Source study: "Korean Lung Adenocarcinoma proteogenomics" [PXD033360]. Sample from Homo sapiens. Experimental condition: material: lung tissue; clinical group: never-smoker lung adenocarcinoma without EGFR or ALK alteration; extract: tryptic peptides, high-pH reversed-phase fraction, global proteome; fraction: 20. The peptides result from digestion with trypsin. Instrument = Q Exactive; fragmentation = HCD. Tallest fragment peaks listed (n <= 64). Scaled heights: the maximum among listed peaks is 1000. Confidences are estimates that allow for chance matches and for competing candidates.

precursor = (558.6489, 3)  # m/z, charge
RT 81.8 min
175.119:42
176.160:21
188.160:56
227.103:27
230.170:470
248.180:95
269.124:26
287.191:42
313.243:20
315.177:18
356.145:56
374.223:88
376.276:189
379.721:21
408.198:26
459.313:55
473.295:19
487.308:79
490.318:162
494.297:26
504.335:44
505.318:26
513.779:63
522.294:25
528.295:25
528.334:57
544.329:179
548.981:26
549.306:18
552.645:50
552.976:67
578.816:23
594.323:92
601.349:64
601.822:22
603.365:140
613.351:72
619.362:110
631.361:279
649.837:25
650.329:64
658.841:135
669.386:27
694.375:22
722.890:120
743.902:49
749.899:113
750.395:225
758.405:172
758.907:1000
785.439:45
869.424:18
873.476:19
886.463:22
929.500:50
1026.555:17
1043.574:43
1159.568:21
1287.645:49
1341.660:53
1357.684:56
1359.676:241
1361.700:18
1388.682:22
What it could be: {"(+229.16)-GSLGSPGNRENK(+229.16)": "99%"}
Modifications: a TMT 6/10/11-plex tag on the N-terminus and a TMT 6/10/11-plex tag on K12
Elemental formula: C64[13C]8H122N20[15N]2O23
Precursor error: -0.8 ppm
Explained intensity: 45%
Species: Homo sapiens
Neutral mass: 1672.925 Da
Fragment matches:
376.276  y1
490.318  y2
619.362  y3
1043.574  y7
522.294  y7(2+)
594.323  y9(2+)
694.375  y11(2+)
287.191  b1
374.223  b2
487.308  b3
544.329  b4
631.361  b5
785.439  b7
528.295  b9(2+)
649.837  b11(2+)
473.295  y2-17
601.349  y3-18
379.721  y4-17(2+)
929.500  y6-17
1026.555  y7-17
513.779  y7-17(2+)
613.351  b5-18
459.313  a3
603.365  a5
552.645  p-18(3+)
552.976  p-17(3+)
269.124  int PGN
230.170  cleaved tag